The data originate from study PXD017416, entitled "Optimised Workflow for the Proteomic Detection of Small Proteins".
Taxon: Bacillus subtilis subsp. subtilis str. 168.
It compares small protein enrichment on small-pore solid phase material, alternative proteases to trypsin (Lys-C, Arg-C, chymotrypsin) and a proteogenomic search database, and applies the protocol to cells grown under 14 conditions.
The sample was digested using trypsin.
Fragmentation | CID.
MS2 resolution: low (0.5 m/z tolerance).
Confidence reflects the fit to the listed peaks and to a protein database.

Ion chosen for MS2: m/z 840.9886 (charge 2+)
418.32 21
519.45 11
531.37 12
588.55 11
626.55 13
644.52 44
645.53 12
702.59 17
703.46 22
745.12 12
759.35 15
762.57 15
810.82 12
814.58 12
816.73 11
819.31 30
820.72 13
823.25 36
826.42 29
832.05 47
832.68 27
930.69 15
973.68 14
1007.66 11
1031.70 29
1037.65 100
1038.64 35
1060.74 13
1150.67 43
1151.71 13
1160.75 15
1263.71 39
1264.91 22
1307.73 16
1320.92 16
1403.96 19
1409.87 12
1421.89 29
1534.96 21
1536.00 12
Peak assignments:
  1037.65 b8
  832.05 parent-H2O²⁺
  644.52 y6
  1150.67 b9
  1263.71 b10
  1038.64 b8 M+1
  1421.89 b12
  1264.91 b10 M+1
  418.32 y4
  1534.96 b13
  1320.92 b11
  1151.71 b9 M+1
  626.55 y6-H2O
  1536.00 b13 M+1
  531.37 y5
  645.53 y6 M+1
  1007.66 y9
  519.45 b8²⁺
Best hit: YIRLQFTDILGTIK [99%]
Formula: C79H129N19O21; Monoisotopic mass: 1679.9610 Da; Share of listed intensity explained: 56%; Bond coverage: 7 of 13; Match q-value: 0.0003; Source protein: Glutamine synthetase (glnA, P12425); Location: 20-33; Organism: Bacillus subtilis; Precursor neutral mass: 1679.963 Da